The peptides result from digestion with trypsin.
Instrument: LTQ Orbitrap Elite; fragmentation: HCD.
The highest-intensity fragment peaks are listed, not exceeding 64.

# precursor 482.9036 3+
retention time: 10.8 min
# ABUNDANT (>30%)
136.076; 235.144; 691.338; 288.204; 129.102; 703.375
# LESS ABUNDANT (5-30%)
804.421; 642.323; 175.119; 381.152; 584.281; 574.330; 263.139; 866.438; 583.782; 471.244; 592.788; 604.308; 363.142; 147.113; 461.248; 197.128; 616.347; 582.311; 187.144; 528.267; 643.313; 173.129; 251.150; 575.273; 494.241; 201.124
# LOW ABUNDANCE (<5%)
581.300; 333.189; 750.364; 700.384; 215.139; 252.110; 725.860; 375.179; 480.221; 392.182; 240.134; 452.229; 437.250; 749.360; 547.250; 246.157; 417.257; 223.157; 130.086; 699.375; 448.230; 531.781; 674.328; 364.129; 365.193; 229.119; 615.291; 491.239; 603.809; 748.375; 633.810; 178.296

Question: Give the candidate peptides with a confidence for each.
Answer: YVENHISSNDLR
Reliability: near certain
Lower-ranked matches: nothing close

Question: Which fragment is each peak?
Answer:
- 136.076: Imm-Y
- 173.129: IS-CO internal
- 175.119: y1
- 201.124: IS internal
- 223.157: HI-CO internal
- 229.119: VE internal
- 235.144: a2
- 251.150: HI internal
- 252.110: NH internal
- 263.139: b2
- 288.204: y2
- 363.142: ENH-H2O internal
- 365.193: NHI internal
- 381.152: ENH internal
- 392.182: b3
- 452.229: NHIS internal
- 471.244: y8^2+
- 480.221: VENH internal
- 528.267: y9^2+
- 583.782: y10-H2O^2+
- 584.281: y10-H2O^2+ iso1
- 592.788: y10^2+
- 604.308: y5
- 633.810: y11-NH3^2+
- 642.323: y11^2+
- 691.338: y6
- 804.421: y7

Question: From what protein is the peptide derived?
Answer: Structural maintenance of chromosomes protein 5 (Smc5, Q8CG46), residues 499 to 510.